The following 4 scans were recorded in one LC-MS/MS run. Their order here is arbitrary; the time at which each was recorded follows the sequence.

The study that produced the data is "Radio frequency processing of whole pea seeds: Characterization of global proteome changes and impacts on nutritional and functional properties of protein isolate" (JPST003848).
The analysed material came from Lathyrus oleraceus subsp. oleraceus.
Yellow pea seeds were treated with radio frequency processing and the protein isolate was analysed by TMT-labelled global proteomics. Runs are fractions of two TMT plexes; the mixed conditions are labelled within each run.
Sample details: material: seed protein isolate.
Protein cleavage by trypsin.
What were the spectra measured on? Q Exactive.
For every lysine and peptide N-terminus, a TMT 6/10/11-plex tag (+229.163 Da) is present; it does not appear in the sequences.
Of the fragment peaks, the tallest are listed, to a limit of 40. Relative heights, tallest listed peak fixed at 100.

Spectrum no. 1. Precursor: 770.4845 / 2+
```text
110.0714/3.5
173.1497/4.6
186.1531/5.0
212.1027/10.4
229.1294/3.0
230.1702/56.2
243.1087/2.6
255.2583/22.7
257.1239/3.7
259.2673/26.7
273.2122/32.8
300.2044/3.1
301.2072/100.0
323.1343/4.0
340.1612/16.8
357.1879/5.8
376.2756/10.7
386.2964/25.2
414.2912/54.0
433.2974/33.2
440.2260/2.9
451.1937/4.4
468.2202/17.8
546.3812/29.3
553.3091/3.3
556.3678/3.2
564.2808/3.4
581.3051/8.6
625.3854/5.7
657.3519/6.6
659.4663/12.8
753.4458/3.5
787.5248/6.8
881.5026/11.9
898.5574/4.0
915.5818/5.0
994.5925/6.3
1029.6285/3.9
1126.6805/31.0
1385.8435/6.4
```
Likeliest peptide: AIPNQQIIGK 99%
Identified fragments:
212.10  internal PN
229.13  internal QQ-CO
230.17  intact tag
243.11  internal NQ
257.12  internal QQ
273.21  a1
301.21  b1
340.16  internal PNQ
376.28  y1
386.30  a2
414.29  b2
433.30  y2
468.22  internal PNQQ
546.38  y3
581.31  internal PNQQI
625.39  b4
659.47  y4
753.45  b5
787.52  y5
881.50  b6
898.56  y6-NH3
915.58  y6
994.59  b7
1029.63  y7
1126.68  y8
Retention time: 49.7 min

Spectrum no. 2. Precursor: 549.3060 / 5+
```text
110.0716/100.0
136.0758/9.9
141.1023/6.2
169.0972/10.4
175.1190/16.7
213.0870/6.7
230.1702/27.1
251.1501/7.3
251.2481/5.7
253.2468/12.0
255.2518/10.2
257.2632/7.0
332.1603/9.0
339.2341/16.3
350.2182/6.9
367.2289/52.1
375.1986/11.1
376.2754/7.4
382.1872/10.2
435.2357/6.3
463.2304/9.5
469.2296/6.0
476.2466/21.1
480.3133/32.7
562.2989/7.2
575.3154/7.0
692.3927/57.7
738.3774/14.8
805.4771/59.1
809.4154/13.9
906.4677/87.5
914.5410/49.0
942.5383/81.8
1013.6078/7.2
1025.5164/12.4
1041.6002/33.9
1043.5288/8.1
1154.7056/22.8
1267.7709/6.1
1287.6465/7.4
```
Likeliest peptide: HIPDLHVLISTPFHPAYVTAER 99%
Identified fragments:
110.07  imm H
136.08  imm Y
141.10  internal PA-CO
169.10  internal PA
175.12  y1
213.09  internal PD
230.17  intact tag
251.15  internal LH
332.16  internal PAY
339.23  a1
350.22  internal LHV
367.23  b1
375.20  y3
382.19  internal PFH
463.23  internal PDLH
476.25  y4
480.31  b2
562.30  internal PDLHV
575.32  y5
692.39  b4
738.38  y6
805.48  b5
809.42  y7
906.47  y8
914.54  a6
942.54  b6
1013.61  a7
1025.52  y9-H2O
1041.60  b7
1043.53  y9
1267.77  b9
1287.65  y11
Retention time: 65.2 min

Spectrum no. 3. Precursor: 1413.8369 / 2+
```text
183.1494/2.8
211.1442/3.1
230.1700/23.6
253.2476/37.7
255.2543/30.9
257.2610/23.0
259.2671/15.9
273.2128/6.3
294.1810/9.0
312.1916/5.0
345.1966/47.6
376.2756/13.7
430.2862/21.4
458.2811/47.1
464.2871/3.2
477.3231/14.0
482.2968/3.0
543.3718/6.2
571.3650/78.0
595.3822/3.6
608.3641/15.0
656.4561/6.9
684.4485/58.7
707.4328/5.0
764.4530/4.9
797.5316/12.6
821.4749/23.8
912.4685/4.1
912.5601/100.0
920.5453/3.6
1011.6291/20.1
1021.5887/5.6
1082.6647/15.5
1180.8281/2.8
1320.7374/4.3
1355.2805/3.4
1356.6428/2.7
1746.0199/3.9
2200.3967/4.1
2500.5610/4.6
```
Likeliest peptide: DILLLDVAPLTLGIETVGGVMTK 99%
Identified fragments:
183.15  internal PL-CO
211.14  internal PL
230.17  intact tag
294.18  internal PLT-H2O
312.19  internal PLT
345.20  b1
376.28  y1
430.29  a2
458.28  b2
477.32  y2
482.30  internal PLTLG
543.37  a3
571.37  b3
595.38  internal PLTLGI
608.36  y3
656.46  a4
684.45  b4
707.43  y4
764.45  y5
797.53  b5
821.47  y6
912.56  b6
920.55  y7
1011.63  b7
1021.59  y8
1082.66  b8
1320.74  y11
Retention time: 110.5 min

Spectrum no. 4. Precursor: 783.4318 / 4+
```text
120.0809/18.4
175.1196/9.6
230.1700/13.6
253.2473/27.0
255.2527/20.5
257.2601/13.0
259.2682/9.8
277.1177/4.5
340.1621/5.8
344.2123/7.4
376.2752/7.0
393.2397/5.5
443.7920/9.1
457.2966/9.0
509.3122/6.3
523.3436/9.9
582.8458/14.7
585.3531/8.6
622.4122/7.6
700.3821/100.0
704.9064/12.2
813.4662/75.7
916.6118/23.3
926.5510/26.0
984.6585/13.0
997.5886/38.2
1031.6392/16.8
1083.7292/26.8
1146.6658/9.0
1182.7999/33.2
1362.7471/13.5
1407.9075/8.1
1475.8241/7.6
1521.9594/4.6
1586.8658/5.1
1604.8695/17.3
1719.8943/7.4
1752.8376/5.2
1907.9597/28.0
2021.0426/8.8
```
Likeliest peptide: NLQDIIAILGMDELSEDDKLTVAR 99%
Identified fragments:
175.12  y1
230.17  intact tag
344.21  b1
457.30  b2
585.35  b3
700.38  b4
813.47  b5
916.61  y6
926.55  b6
997.59  b7
1031.64  y7
1146.67  y8
1362.75  y10
1475.82  y11
1586.87  y12-H2O
1604.87  y12
1719.89  y13
1907.96  y15
2021.04  y16
Retention time: 95.2 min